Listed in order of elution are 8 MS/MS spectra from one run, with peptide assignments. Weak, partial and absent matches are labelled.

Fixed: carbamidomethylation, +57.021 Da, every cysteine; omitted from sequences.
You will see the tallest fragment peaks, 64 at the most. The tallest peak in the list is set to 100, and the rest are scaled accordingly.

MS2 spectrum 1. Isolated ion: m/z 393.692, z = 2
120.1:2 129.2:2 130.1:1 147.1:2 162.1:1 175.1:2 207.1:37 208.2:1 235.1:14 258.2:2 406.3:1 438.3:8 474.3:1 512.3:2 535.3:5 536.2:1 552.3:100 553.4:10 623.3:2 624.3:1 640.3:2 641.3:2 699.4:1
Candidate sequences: {"YAFSNGK": "moderate"}
Fragment matches: 147.1 (y1+); 552.3 (y5+); 235.1 (b2+); 640.3 (b6+); 535.3 (y5-NH3+); 207.1 (a2+); 536.2 (y5-NH3+ iso1); 553.4 (y5+ iso1)

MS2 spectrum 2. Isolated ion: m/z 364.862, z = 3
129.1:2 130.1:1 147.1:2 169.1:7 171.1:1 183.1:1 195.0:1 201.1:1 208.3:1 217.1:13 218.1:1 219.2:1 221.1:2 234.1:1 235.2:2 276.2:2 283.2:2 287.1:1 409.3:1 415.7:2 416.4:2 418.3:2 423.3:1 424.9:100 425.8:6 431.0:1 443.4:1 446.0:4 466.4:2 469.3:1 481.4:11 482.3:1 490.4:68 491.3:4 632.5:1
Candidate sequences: {"IMSESEIRK": "high"}
Fragment matches: 416.4 (y3+); 424.9 (y7++); 490.4 (y8++); 415.7 (y7-H2O++); 481.4 (y8-H2O++); 217.1 (a2+)

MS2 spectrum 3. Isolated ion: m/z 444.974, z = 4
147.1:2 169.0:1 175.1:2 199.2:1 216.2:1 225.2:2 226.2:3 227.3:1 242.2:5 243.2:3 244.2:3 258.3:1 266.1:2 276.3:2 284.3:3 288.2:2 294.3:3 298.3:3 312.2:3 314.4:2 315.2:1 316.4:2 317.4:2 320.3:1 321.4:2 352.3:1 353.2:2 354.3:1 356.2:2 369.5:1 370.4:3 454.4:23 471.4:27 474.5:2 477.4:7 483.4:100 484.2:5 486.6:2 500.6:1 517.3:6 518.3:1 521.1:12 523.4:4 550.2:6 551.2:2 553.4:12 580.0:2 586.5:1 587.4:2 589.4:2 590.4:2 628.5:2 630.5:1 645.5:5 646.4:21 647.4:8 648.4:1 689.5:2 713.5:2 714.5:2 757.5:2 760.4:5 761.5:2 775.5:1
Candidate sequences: no reliable match

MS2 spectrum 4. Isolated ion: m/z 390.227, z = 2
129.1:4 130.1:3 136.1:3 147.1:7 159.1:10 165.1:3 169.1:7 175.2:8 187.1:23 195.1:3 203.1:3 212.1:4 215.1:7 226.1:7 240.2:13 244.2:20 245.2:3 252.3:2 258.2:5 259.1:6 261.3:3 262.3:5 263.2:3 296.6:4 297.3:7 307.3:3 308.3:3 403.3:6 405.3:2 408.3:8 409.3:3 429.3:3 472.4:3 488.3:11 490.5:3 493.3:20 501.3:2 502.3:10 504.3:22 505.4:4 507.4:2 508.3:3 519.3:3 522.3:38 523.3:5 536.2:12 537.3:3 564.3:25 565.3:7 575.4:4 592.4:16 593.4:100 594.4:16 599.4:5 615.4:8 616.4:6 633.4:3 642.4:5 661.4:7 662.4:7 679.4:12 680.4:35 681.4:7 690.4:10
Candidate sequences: {"VSAFTVR": "high"}
Fragment matches: 175.2 (y1+); 522.3 (y4+); 593.4 (y5+); 680.4 (y6+); 187.1 (b2+); 258.2 (b3+); 405.3 (b4+); 504.3 (y4-H2O+); 575.4 (y5-H2O+); 662.4 (y6-H2O+); 169.1 (b2-H2O+); 240.2 (b3-H2O+); 488.3 (b5-H2O+); 159.1 (a2+); 523.3 (y4+ iso1); 594.4 (y5+ iso1); 681.4 (y6+ iso1)

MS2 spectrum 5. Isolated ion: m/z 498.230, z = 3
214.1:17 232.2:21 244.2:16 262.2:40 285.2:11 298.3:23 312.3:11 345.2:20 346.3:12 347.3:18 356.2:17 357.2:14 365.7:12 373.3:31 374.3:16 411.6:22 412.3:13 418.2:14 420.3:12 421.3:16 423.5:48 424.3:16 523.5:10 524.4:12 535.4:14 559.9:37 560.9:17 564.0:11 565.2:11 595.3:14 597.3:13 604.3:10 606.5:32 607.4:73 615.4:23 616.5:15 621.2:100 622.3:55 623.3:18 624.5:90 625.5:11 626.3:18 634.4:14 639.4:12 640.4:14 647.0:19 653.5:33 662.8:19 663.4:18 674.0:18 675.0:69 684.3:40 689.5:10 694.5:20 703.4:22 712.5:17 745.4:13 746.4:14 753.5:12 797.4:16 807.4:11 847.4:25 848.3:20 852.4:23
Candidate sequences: {"SGTEAHAWYLDDK": "high"}
Fragment matches: 262.2 (y2+); 653.5 (y5+); 420.3 (y6++); 524.4 (y8++); 559.9 (y9++); 624.5 (y10++); 675.0 (y11++); 703.4 (y12++); 674.0 (b12++); 607.4 (b11-H2O++)

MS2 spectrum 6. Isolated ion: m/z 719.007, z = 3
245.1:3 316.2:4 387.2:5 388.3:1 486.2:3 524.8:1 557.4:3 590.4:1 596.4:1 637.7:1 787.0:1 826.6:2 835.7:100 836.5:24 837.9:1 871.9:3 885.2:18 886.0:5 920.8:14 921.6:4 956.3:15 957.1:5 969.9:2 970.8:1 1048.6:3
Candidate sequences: {"EDALGLSM(ox)ASGNLVM(ox)DGVTDK": "very low"}
Fragment matches: 835.7 (y16++); 920.8 (y18++); 956.3 (y19++); 245.1 (b2+); 316.2 (b3+); 486.2 (b5+); 1048.6 (b11+); 826.6 (y16-H2O++)

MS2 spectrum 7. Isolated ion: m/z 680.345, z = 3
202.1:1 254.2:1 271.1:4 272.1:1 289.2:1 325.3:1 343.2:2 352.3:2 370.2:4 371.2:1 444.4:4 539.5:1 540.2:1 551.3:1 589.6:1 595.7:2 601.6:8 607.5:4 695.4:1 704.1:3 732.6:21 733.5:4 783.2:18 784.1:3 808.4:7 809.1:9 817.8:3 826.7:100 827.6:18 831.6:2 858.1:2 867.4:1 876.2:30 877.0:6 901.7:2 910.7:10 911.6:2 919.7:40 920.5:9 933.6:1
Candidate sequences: {"SNSVSTGQIYDTVLNRER": "high"}
Fragment matches: 444.4 (y7++); 704.1 (y11++); 732.6 (y12++); 783.2 (y13++); 826.7 (y14++); 876.2 (y15++); 919.7 (y16++); 910.7 (y16-H2O++); 271.1 (b3-H2O+); 370.2 (b4-H2O+)

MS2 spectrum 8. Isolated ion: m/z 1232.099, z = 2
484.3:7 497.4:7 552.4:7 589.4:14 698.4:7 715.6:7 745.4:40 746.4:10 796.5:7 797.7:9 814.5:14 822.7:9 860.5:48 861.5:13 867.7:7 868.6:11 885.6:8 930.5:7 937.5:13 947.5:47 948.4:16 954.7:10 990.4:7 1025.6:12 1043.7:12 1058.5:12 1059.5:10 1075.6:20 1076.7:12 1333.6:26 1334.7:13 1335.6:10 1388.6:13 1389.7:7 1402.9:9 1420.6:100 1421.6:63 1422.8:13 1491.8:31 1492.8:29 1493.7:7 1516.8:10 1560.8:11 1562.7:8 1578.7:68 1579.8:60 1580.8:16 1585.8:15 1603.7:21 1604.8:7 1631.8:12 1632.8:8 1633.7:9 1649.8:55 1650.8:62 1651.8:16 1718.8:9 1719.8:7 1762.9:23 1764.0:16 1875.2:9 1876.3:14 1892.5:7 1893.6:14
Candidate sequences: no confident match

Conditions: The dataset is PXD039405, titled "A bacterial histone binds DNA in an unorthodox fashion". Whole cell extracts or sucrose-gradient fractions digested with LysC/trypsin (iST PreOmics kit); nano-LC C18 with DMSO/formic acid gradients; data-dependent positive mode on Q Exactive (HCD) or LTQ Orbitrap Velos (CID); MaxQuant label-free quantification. Digestion: trypsin. Note that fragmentation was by CID. Fragment masses are of low resolution, good to about 0.5 m/z.